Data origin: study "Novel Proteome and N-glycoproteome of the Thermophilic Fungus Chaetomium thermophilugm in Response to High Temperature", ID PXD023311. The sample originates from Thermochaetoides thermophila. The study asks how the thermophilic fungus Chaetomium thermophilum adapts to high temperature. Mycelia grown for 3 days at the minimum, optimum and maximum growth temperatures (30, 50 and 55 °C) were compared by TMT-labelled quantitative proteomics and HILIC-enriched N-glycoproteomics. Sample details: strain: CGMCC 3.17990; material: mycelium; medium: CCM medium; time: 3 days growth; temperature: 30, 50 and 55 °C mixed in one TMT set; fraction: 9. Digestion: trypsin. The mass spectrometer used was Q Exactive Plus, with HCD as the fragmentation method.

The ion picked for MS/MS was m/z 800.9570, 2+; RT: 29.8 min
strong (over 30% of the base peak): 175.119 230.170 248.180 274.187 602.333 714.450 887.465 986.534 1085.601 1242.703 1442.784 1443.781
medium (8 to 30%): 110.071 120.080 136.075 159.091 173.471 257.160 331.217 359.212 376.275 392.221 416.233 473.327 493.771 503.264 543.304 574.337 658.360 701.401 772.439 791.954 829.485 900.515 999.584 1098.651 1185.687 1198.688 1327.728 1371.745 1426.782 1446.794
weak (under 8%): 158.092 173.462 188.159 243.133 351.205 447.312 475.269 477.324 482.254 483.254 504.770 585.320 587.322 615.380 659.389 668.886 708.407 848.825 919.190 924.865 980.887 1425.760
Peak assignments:
- y1 +R, 175.12
- y2 +V, 274.19
- y5 +VLE, 615.38
- y6 +V, 714.45
- y8 +AD, 900.52
- y9 +V, 999.58
- y10 +V, 1098.65
- y11 +S, 1185.69
- y12 +G, 1242.70
- b1 +(tmt)-E, 359.21
- b2 +G, 416.23
- b3 +S, 503.26
- b4 +V, 602.33
- b5 +V, 701.40
- b6 +A, 772.44
- b7 +D, 887.47
- b8 +V, 986.53
- b9 +V, 1085.60
- b10 +L, 1198.69
- b11 +E, 1327.73
- y1-NH3, 158.09
- y2-NH3, 257.16
- a1, 331.22
- a3, 475.27
- a4, 574.34
- prec-H2O++, 791.95
- int LE, 243.13
- intact tag, 230.17
Sequence: (tmt)-EGSVVADVVLEVR
Confidence in the match: almost certain
Precursor error: -2.5 ppm | Protein match: Putative pyridoxal phosphate binding protein (CTHT_0003130, G0RZJ0) | Location: 305-317 | Organism: Chaetomium thermophilum | Residues the ladder does not order: none